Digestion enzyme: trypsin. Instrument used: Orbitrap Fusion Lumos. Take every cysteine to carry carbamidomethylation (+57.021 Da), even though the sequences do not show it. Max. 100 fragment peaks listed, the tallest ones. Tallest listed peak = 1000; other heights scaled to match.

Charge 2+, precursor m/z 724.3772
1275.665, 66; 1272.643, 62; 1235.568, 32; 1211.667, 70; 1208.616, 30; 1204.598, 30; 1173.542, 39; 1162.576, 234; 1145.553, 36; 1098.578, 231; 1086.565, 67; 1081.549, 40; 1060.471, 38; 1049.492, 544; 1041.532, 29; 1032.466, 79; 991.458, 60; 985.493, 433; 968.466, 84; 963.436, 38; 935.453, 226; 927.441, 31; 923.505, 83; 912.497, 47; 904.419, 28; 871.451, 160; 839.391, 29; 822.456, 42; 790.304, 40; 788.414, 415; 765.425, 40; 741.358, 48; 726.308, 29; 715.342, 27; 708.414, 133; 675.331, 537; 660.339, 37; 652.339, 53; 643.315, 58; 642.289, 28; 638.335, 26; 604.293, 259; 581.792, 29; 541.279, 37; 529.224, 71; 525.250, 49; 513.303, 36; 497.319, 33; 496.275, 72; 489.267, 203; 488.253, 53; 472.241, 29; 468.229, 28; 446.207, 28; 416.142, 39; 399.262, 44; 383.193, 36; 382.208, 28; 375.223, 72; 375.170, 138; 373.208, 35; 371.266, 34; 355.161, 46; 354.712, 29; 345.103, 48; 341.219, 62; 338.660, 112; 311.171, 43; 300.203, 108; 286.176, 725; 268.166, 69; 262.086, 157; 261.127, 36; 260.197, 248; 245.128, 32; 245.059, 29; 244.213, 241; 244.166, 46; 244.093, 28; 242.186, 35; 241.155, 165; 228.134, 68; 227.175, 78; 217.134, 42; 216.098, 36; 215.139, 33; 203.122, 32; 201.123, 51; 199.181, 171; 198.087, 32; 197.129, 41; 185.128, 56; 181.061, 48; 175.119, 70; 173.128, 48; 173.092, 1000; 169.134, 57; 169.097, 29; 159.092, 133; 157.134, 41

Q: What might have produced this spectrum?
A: TALLNM(ox)LADNDLK (0.99)

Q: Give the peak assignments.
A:
b2+	173.092
b3+	286.176
y9+	1049.492
y6+	675.331
y9-CH4SO+	985.493
y7+	788.414
y5+	604.293
y2+	260.197
y10+	1162.576
y10-CH4SO+	1098.578
y8+	935.453
y4+	489.267
int(LL-CO)	199.181
y8-CH4SO+	871.451
int(NM(ox))	262.086
int(LNM(ox))	375.170
y9-NH3+	1032.466
int(LL)	227.175
b5-NH3+	496.275
y3+	375.223
y11-CH4SO+	1211.667
b3-H2O+	268.166
int(LN)	228.134
y11+	1275.665
int(LLN)	341.219
b6-NH3+	643.315
int(AL)	185.128
int(LLNM(ox))	488.253
y9++	525.250
int(DND)	345.103
b4+	399.262
int(AL-CO)	157.134
int(ADND)	416.142
b6+	660.339
int(M(ox)L)	261.127
y10-NH3+	1145.553
b5+	513.303
y2-H2O+	242.186
a4+	371.266
y10++	581.792
y4-NH3+	472.241
y8++	468.229
int(NM(ox)LA)	446.207
y11++	638.335

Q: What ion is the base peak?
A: It is b2+ at m/z 173.092: the first 2 residues (TA), charge 1+.

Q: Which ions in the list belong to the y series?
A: y2, y3, y4, y5, y6, y7, y8, y9, y10 and y11.

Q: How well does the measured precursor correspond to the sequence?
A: Error in ppm: +0.7 (calculated m/z 724.3767).

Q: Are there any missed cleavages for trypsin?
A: It has none.